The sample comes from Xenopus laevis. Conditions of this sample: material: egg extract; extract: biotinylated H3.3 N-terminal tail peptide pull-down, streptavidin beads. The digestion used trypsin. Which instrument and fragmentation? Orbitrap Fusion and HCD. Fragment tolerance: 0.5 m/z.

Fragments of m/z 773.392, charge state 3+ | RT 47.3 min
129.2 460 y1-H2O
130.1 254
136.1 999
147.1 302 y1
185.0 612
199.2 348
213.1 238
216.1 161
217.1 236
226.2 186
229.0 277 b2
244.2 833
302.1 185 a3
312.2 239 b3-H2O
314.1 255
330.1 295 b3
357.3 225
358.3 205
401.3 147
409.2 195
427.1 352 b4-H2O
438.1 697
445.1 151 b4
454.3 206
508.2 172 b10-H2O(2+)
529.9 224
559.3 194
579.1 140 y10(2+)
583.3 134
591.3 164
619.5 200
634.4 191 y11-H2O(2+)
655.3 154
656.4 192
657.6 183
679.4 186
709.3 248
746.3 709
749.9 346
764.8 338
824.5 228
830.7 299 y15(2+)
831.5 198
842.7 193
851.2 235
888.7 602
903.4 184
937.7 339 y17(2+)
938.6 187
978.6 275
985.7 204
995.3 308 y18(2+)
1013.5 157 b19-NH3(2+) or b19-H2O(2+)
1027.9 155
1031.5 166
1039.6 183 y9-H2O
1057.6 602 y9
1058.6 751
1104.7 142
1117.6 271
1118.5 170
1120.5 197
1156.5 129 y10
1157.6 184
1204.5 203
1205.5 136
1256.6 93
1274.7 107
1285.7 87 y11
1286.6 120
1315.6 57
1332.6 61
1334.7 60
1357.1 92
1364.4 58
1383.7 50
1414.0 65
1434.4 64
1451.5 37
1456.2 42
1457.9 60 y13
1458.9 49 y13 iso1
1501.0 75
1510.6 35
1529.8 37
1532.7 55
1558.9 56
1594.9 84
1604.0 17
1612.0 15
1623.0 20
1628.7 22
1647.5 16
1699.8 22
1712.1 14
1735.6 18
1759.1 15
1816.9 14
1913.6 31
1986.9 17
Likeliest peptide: (+42.01)-ADTDVDTTTAEVPVTKDLKEK - very strong, 99%
Modifications: acetylation on the N-terminus
Cleavages seen: 9 of 20
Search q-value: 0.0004
Residues whose order the peaks leave open: A1-D2, V5-D6, T9-A10, P13-E20